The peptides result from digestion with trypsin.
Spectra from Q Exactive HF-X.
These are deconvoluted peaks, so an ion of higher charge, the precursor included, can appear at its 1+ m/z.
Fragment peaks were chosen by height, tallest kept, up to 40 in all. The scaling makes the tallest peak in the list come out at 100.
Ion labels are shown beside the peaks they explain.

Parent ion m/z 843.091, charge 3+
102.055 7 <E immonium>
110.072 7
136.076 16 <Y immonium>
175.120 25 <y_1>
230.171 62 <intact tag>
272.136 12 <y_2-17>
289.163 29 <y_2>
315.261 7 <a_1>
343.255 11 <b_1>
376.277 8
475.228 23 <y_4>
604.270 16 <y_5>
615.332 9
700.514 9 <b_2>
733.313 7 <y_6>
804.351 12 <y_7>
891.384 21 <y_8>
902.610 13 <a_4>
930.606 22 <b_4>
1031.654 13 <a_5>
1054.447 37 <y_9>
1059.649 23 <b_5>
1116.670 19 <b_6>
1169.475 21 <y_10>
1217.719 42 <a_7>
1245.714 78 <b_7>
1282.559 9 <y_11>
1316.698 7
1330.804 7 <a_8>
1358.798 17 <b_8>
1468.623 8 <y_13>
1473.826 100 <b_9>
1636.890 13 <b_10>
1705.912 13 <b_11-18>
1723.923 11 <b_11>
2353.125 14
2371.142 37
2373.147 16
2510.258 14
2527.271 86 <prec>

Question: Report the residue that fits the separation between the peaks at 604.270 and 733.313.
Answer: For a gap of 129.043, the match is glutamate (E), with residue mass 129.043.

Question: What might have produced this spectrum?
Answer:
* [TMT6plex]-LK[TMT6plex]TEEGEIDYSAEEGENR - 99%

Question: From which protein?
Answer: Heterogeneous nuclear ribonucleoprotein L-like (HNRNPLL, Q8WVV9), residues 25 to 42.

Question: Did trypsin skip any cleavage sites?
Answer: Yes; the enzyme missed 1, after K2.

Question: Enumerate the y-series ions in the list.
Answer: y1, y2, y4, y5, y6, y7, y8, y9, y10, y11 and y13.